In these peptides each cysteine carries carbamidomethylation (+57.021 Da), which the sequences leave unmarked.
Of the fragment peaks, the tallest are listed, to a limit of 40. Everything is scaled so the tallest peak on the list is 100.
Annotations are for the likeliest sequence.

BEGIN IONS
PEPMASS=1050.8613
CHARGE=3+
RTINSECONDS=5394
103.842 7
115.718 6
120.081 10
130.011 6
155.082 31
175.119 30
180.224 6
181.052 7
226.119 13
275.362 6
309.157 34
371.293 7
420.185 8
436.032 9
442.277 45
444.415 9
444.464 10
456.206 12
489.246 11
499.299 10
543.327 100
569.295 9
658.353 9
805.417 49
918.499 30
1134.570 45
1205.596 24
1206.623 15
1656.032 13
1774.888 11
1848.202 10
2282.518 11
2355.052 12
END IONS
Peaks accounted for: 175.119 y1; 442.277 y4; 543.327 y5; 658.353 y6; 805.417 y7; 918.499 y8; 1134.570 y10; 1205.596 y11; 489.246 b5; 155.082 internal PG; 226.119 internal PGA; 456.206 internal PGATE; 569.295 internal PGATEL; 120.081 imm F
Candidates, best first:
- FAGNVILCGGGSLMPGATELASEIFDTPAVR | 0.90
Mods: only the fixed ones | Mass error: +3.0 ppm | Intensity explained: 68% | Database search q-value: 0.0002 | Protein match: Cell division protein FtsA (ftsA, A0AA87NKH5) | Stretches of unproven order: F1-V5, I6-L20, S22-E23, P28-V30

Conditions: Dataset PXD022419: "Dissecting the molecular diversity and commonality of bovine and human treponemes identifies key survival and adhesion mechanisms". Protein digestion was performed with trypsin. Which instrument? Q Exactive.